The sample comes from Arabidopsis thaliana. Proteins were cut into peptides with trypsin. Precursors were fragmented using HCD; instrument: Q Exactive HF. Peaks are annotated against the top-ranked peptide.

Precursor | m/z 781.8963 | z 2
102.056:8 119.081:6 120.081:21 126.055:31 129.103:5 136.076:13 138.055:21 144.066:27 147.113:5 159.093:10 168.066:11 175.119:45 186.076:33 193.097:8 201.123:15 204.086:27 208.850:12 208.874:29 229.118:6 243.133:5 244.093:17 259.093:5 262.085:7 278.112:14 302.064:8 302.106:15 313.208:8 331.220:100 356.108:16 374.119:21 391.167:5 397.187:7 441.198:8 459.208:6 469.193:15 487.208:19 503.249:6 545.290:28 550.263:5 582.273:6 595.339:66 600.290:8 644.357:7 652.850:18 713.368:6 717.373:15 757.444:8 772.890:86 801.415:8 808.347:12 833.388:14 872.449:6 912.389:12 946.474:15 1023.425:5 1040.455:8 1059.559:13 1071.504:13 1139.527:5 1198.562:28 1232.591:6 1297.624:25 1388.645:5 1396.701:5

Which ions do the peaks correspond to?
| m/z | ion |
|---|---|
| 102.056 | a1 |
| 120.081 | imm F |
| 175.119 | y1 |
| 201.123 | int DI-CO |
| 229.118 | int DI |
| 259.093 | b2 |
| 313.208 | y2-H2O |
| 331.220 | y2 |
| 356.108 | b3-H2O |
| 374.119 | b3 |
| 459.208 | a4 |
| 469.193 | b4-H2O |
| 487.208 | b4 |
| 582.273 | b5-H2O |
| 595.339 | y9++ |
| 600.290 | b5 |
| 652.850 | y10++ |
| 713.368 | b6 |
| 717.373 | y11++ |
| 772.890 | precursor-H2O++ |
| 833.388 | y6-NH3 |
| 946.474 | y7-NH3 |
| 1059.559 | y8-NH3 |
| 1232.591 | b10 |
| 1388.645 | b11 |

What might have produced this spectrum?
1. EEDILLQEFDRR [very high, 99%]

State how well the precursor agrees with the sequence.
Error in ppm: +2.8 (calculated m/z 781.8941).

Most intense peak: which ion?
At m/z 331.220: y2, corresponding to the last 2 residues (RR), charge 1+.

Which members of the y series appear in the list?
y1, y2, y9, y10 and y11.

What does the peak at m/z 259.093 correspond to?
At m/z 259.093 the ion is b2, which denotes the first 2 residues (EE), charge 1+.